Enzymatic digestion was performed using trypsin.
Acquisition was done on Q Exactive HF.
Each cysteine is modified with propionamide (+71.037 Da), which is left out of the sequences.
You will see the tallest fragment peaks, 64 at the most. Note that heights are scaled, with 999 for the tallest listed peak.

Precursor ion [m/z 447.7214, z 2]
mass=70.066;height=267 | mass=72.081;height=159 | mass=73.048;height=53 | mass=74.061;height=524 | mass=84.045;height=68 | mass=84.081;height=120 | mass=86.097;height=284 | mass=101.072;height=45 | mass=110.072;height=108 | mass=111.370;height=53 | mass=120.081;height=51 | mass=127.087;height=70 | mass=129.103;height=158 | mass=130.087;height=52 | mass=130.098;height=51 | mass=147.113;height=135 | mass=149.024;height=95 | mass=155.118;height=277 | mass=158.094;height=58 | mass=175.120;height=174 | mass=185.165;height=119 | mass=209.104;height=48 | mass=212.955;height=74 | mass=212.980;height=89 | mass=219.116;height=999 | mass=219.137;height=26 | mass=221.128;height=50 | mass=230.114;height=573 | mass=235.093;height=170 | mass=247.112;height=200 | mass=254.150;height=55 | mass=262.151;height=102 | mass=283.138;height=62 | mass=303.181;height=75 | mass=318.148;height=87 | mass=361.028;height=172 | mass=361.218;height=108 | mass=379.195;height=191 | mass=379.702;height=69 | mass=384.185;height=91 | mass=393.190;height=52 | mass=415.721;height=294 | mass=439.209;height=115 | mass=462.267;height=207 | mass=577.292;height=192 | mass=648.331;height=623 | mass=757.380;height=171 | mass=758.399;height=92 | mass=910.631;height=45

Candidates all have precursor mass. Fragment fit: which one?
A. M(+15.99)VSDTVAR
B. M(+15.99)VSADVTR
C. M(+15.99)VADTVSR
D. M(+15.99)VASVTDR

The answer is C, M(+15.99)VADTVSR. How many b and y ions does each candidate match? 3 for A, 3 for B, 8 for C and 5 for D.

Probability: 99%
Annotation: 72.08 immonium V; 74.06 immonium T; 158.09 y1-NH3+; 175.12 y1+; 219.12 a2+; 247.11 b2+; 254.15 b3-CH4SO+; 262.15 y2+; 318.15 b3+; 361.22 y3+; 415.72 precursor-CH4SO++; 439.21 precursor-NH3++; 462.27 y4+; 577.29 y5+; 648.33 y6+